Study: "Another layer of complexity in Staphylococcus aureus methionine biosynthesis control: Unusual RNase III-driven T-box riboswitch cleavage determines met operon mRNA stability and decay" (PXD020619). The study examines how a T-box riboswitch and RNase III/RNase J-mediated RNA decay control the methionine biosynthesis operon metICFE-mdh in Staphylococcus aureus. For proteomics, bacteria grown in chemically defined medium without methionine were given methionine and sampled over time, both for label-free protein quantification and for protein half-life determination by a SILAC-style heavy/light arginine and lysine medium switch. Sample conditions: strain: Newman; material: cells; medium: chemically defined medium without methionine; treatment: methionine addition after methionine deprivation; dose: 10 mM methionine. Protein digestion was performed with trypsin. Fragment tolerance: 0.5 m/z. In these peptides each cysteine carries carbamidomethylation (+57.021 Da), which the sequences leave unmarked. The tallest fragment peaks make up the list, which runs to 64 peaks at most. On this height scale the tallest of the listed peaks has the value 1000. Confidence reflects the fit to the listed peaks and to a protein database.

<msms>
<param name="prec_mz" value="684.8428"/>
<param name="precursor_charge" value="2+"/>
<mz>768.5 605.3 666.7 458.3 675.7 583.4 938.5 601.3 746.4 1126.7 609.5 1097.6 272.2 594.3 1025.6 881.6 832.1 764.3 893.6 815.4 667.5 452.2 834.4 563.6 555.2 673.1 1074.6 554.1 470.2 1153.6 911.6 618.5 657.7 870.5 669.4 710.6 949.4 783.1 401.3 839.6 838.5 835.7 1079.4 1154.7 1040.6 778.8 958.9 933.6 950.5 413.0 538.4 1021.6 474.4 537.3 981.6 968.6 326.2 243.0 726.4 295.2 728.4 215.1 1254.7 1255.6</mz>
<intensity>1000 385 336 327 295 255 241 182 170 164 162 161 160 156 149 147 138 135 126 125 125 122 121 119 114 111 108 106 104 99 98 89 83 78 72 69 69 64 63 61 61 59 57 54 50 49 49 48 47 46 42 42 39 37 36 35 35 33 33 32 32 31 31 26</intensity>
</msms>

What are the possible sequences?
ELTSGIYFGEPR
ID confidence: 0.99
Other contenders: none close

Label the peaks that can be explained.
- 215.1: a2
- 272.2: y2
- 326.2: b3-H2O
- 401.3: y3
- 458.3: y4
- 470.2: b5-H2O
- 583.4: b6-H2O
- 601.3: b6
- 605.3: y5
- 675.7: prec-H2O^2
- 746.4: b7-H2O
- 768.5: y6
- 881.6: y7
- 893.6: b8-H2O
- 911.6: b8
- 938.5: y8
- 968.6: b9
- 1025.6: y9
- 1097.6: b10
- 1126.7: y10

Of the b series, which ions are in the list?
b6, b8, b9 and b10.